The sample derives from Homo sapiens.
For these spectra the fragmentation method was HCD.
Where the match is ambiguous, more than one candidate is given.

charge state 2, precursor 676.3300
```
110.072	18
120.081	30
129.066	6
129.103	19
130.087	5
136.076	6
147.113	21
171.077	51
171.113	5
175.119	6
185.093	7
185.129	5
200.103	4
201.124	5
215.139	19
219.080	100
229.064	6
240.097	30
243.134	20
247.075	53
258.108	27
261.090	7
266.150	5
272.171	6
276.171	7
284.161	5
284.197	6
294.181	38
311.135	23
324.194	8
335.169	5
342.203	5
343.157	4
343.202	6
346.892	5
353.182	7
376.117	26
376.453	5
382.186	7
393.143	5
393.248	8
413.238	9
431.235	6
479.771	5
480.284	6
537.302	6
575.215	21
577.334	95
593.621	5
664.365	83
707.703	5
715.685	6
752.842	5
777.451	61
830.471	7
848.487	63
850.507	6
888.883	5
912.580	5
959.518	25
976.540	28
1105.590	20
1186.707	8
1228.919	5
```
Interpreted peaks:
147.11  y1
294.18  y2
393.25  y3
480.28  y4
577.33  y5
664.37  y6
777.45  y7
848.49  y8
976.54  y9
1105.59  y10
247.08  b2
376.12  b3
575.22  b5
129.10  y1-H2O
130.09  y1-NH3
276.17  y2-H2O
830.47  y8-H2O
959.52  y9-NH3
479.77  y9-H2O++
229.06  b2-H2O
219.08  a2
185.09  internal SP
185.13  internal AL
200.10  internal QA
201.12  internal LS
240.10  internal EQ-H2O
258.11  internal EQ
261.09  internal ME
266.15  internal PSV-H2O
284.16  internal PSV
120.08  imm F
Interpretation: DMEQALSPSVFK - very strong
Modified residues: none
Formula: C59H94N14O20S
Calculated mass: 1350.6490 Da
Explained intensity: 74%
Bond coverage: 10 of 11
Protein's organism: Homo sapiens
Order taken from the database: D1-M2